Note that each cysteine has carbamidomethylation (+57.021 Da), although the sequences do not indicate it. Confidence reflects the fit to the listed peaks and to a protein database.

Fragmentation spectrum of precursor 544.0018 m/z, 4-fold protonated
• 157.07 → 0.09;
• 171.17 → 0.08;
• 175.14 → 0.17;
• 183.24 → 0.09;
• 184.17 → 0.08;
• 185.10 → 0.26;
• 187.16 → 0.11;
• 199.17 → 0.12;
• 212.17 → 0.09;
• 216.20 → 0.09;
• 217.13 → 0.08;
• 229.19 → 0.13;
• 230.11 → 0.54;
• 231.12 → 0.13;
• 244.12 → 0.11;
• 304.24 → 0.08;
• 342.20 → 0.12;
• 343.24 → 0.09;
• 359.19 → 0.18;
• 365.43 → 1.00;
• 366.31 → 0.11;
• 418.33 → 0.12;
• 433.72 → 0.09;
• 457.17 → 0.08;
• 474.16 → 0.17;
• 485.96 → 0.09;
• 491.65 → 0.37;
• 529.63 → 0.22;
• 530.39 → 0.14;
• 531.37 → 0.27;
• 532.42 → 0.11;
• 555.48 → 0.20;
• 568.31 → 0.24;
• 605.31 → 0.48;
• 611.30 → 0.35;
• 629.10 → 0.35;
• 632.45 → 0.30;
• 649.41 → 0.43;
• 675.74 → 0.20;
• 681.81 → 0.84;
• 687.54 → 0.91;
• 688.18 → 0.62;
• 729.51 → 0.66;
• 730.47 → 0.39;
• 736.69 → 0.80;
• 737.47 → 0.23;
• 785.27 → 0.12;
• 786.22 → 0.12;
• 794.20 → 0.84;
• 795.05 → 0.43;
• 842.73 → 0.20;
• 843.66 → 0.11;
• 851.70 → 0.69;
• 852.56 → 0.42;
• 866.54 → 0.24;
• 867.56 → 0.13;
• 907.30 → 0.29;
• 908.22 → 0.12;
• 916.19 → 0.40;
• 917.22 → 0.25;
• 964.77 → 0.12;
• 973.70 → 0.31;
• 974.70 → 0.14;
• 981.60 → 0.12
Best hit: INNEDN(+0.98)SQ(+0.98)FKDHPTLNER 50%; or IN(+0.98)NEDN(+0.98)SQFKDHPTLNER 20%; or IN(+0.98)NEDNSQ(+0.98)FKDHPTLNER 10%; or INN(+0.98)EDN(+0.98)SQFKDHPTLNER 5%
The site of the modification is ambiguous.
From protein: Serine/threonine-protein kinase tousled-like 1 (TLK1, Q9UKI8)
Protein positions: 438-455
Precursor neutral mass: 2171.978 Da
Peak identities for the leading candidate:
* 365.43 = y_6(2+)
* 687.54 = y_17(3+)
* 794.20 = y_13(2+)
* 729.51 = y_6
* 649.41 = y_16(3+)
* 730.47 = y_6+i
* 491.65 = y_12(3+) or y_8(2+)
* 629.10 = y_10(2+)
* 973.70 = y_16(2+)
* 632.45 = y_5
* 531.37 = y_4
* 568.31 = b_5-18 or y_14(3+)
* 866.54 = y_7
* 555.48 = y_9(2+)
* 175.14 = y_1
* 867.56 = y_7+i
* 981.60 = y_8
* 418.33 = y_3
* 342.20 = b_3
* 532.42 = y_4+i
* 304.24 = y_2

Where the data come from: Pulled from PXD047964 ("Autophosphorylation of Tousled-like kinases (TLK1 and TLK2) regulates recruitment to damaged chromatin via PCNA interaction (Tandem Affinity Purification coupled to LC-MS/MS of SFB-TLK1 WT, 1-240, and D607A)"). Species of origin: Homo sapiens. Conditions of this sample: strain: HEK293T; material: cells; treatment: tandem affinity purification with SFB-TLK1 bait; extract: streptavidin and S-protein affinity purified complexes. Enzyme used for proteolysis: trypsin. Mass spectrometer used: Orbitrap Fusion Lumos. Fragment tolerance: 0.5 m/z.